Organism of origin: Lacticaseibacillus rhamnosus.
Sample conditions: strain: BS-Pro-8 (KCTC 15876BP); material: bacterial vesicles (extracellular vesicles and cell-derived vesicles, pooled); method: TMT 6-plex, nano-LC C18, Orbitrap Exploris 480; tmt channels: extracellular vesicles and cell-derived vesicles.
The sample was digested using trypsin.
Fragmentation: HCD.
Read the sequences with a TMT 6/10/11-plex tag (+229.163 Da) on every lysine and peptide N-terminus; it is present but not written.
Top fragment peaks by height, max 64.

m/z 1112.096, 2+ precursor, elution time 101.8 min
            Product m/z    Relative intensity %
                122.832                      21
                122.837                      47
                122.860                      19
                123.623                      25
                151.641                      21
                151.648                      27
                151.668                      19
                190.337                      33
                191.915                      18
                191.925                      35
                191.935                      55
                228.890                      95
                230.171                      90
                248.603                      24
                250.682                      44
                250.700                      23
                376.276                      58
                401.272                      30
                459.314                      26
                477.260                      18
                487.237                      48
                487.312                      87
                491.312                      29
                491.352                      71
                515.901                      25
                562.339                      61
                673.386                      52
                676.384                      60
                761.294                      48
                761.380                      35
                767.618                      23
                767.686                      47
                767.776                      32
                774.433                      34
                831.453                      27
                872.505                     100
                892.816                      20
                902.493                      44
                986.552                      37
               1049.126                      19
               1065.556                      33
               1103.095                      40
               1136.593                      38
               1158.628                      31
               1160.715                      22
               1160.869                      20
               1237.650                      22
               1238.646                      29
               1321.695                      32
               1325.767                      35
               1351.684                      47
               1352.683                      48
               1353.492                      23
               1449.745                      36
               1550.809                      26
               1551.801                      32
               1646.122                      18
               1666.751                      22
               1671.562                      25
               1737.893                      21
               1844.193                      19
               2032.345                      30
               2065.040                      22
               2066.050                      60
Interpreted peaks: intact tag (230.171), y1 (376.276), a3 (459.314), b3 (487.312), y3 (562.339), b4 (673.386), y4 (676.384), b5 (774.433), b6 (831.453), y6 (872.505), b7 (902.493), y7 (986.552), b8 (1065.556), precursor-H2O²⁺ (1103.095), b9 (1136.593), y9 (1158.628), b10 (1237.650), b10 M+1 (1238.646), y10 (1321.695), b11 (1351.684), b11 M+1 (1352.683), y12 (1449.745), y13 (1550.809), y13 M+1 (1551.801)
Peptide call: TGVWTGAYATNPVNGEK [confident, 99%]
PTMs: only the fixed ones
Chemical formula: C94[13C]8H157N23[15N]2O30
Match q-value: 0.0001
Protein's organism: Lacticaseibacillus rhamnosus
Observed mass: 2222.177 Da
Order not shown by the fragments: T1-V3, P12-V13, G15-E16